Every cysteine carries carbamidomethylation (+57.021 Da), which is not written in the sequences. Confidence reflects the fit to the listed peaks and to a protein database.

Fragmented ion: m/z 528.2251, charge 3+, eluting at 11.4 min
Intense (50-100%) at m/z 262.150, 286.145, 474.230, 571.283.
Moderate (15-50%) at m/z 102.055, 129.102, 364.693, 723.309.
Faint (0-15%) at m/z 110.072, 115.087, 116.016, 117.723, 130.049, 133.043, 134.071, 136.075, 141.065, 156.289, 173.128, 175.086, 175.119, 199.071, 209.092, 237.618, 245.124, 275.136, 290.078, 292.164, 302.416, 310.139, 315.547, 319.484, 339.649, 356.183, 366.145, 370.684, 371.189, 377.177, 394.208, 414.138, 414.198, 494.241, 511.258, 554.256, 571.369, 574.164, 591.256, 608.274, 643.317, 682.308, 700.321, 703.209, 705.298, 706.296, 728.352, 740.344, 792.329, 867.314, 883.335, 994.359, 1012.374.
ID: KYW[Oxidation]NDCEPPDSR
P(correct): 90%
Modifications: oxidation on W3
Monoisotopic mass: 1581.6518 Da
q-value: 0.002
Protein match: Histidine-rich glycoprotein (HRG, P04196)
Protein positions: 84-95
Taxon: Homo sapiens
Precursor neutral mass: 1581.653 Da
Residues the ladder does not order: K1-Y2
Matched peaks: 102.055 = Imm-E, 133.043 = Imm-C(cam), 136.075 = Imm-Y, 175.119 = y1, 237.618 = y4++, 245.124 = y2-NH3, 262.150 = y2, 275.136 = b2-NH3, 286.145 = y5++, 290.078 = int. CE, 292.164 = b2, 310.139 = int. PPD, 366.145 = int. YW[Oxidation], 377.177 = y3, 474.230 = y4, 494.241 = b3, 554.256 = y5-NH3, 571.283 = y5, 591.256 = b4-NH3, 608.274 = b4, 682.308 = y6-H2O, 700.321 = y6, 705.298 = b5-H2O, 723.309 = b5, 883.335 = b6, 994.359 = b7-H2O, 1012.374 = b7

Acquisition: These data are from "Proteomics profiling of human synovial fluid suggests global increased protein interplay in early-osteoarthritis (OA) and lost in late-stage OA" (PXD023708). The sample originates from Homo sapiens. Experimental condition: material: synovial fluid; clinical group: knee osteoarthritis. enzyme=trypsin. Data were collected with HCD fragmentation on Q Exactive HF-X.